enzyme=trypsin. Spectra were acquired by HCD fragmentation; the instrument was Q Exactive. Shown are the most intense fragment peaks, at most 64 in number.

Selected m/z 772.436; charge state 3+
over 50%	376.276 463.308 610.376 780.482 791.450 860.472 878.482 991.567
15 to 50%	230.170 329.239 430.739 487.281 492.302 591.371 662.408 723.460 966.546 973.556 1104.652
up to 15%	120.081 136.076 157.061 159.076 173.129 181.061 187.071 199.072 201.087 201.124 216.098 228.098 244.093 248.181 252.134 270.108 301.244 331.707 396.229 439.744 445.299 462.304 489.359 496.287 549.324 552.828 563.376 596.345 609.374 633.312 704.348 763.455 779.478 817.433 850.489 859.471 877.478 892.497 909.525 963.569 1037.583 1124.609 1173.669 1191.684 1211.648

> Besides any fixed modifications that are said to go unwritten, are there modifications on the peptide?
Yes. Modification(s): a TMT 6/10/11-plex tag on the N-terminus and a TMT 6/10/11-plex tag on K18.

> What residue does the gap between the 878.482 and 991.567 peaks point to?
They sit 113.085 apart, and that matches leucine or isoleucine (L/I) (residue mass 113.084).

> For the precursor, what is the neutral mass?
Subtract 1.00728 from the m/z and multiply the result by 3: 2314.286 Da.

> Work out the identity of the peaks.
376.276 [y1 +K[TMT6plex]]; 463.308 [y2 +S]; 610.376 [y3 +F]; 723.460 [y4 +L]; 780.482 [y5 +G]; 909.525 [y6 +E]; 966.546 [y7 +G]; 1037.583 [y8 +A]; 1124.609 [y9 +S]; 1211.648 [y10 +S]; 329.239 [b1 +[TMT6plex]-V]; 492.302 [b2 +Y]; 591.371 [b3 +V]; 662.408 [b4 +A]; 791.450 [b5 +E]; 878.482 [b6 +S]; 991.567 [b7 +L]; 1104.652 [b8 +I]; 1191.684 [b9 +S]; 445.299 [y2-H2O]; 763.455 [y5-NH3]; 892.497 [y6-NH3]; 860.472 [b6-H2O]; 973.556 [b7-H2O]; 1173.669 [b9-H2O]; 301.244 [a1]; 563.376 [a3]; 850.489 [a6]; 963.569 [a7]; 159.076 [int(SA)]; 173.129 [int(SL-CO)]; 187.071 [int(GE)]; 201.087 [int(AE)]; 201.124 [int(SL)]; 216.098 [int(SAG)]; 244.093 [int(GEG)]; 120.081 [F immonium]; 136.076 [Y immonium]; 230.170 [intact tag]

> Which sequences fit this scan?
{"[TMT6plex]-VYVAESLISSAGEGLFSK[TMT6plex]": "99%"}

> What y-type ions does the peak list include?
y1, y2, y3, y4, y5, y6, y7, y8, y9 and y10.